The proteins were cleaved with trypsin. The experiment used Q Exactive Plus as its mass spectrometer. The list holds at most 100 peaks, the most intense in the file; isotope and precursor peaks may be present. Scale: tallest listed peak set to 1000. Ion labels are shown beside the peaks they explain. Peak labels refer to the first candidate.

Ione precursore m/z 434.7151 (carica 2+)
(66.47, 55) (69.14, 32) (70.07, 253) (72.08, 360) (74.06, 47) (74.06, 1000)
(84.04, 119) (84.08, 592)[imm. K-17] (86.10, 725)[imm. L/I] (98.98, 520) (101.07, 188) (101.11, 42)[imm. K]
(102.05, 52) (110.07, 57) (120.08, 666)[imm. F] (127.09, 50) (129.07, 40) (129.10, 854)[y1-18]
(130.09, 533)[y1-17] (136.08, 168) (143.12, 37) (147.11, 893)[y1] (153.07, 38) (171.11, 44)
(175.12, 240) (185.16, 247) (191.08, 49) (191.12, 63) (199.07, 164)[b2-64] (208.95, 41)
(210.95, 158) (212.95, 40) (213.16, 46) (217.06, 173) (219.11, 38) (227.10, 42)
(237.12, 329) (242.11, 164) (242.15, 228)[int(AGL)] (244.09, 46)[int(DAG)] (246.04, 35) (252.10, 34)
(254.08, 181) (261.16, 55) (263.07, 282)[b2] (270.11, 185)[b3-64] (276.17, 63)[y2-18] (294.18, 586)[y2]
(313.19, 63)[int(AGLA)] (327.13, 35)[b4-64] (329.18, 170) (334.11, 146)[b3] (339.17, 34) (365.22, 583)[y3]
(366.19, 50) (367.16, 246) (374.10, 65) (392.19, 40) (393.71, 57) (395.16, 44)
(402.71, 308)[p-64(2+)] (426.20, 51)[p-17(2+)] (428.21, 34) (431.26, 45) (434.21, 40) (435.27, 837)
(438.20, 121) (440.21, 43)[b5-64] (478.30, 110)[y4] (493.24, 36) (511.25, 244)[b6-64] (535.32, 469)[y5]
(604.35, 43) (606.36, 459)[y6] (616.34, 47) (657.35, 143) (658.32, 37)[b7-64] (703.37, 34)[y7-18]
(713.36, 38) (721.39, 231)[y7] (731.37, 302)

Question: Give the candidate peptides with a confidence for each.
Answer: M[Oxidation]DAGLAFK
Confidence: very strong